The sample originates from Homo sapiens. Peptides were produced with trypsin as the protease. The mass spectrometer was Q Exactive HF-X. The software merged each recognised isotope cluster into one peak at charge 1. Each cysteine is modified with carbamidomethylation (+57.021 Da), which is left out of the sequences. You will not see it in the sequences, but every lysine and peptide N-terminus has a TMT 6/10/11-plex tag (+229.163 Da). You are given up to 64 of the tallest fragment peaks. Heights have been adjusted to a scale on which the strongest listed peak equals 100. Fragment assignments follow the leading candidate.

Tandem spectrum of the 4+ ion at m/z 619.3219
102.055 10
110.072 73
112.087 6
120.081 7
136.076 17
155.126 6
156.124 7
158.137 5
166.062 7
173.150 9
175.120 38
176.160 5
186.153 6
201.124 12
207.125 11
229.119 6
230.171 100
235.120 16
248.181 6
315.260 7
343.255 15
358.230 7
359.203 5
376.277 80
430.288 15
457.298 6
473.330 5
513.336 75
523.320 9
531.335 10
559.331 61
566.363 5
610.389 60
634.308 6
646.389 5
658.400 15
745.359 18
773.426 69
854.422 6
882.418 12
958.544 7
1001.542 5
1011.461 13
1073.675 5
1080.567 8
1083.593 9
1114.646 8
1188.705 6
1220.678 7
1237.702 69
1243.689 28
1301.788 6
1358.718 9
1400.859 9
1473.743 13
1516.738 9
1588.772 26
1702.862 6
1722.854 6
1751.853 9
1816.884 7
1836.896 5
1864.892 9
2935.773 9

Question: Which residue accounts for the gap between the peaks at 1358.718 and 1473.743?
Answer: It works out to 115.025, which fits aspartate (D) (residue mass 115.027).

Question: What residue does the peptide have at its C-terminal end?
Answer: Lysine (K).

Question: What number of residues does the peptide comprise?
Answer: The peptide is 17 residues long.

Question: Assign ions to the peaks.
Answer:
- y1 +K, 376.277
- y2 +H, 513.336
- y3 +P, 610.389
- y6 +PHN, 958.544
- y7 +R, 1114.646
- y8 +E, 1243.689
- y9 +D, 1358.718
- y10 +D, 1473.743
- y11 +D, 1588.772
- y13 +DI, 1816.884
- b1 +L, 343.255
- b2 +S, 430.288
- b3 +E, 559.331
- b4 +V, 658.400
- b5 +D, 773.426
- b7 +ID, 1001.542
- b11, 1516.738
- b14 +PHN, 1864.892
- a1, 315.260
- a3, 531.335
- a14, 1836.896
- internal EV-CO, 201.124
- internal PH-CO, 207.125
- internal EV, 229.119
- internal PH, 235.120
- imm(E), 102.055
- imm(H), 110.072
- imm(R-NH3), 112.087
- whole tag, 230.171

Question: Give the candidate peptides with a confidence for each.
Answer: LSEVDIDDDERPHNPHK, probability 0.99